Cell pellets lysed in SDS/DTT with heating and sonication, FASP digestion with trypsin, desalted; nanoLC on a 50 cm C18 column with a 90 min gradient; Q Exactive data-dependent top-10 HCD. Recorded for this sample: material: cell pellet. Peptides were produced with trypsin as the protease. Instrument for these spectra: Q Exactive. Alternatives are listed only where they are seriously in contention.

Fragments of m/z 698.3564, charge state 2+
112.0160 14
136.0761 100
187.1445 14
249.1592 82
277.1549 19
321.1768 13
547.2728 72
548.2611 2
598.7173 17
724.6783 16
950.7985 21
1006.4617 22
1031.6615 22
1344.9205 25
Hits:
#1 YLIGVDSTPESSK [probable]
Mods: none; Elemental formula: C61H98N14O23; Explained intensity: 70%; Backbone bonds with an ion: 4 of 12; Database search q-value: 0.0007; From protein: FecR protein domain-containing protein (HMPREF9195_01861, A0AA87TEE5); Residues: 379-391
Ion assignments: 136.0761 Y immonium | 249.1592 a2 | 277.1549 b2 | 321.1768 y3 | 547.2728 y5 | 1006.4617 y10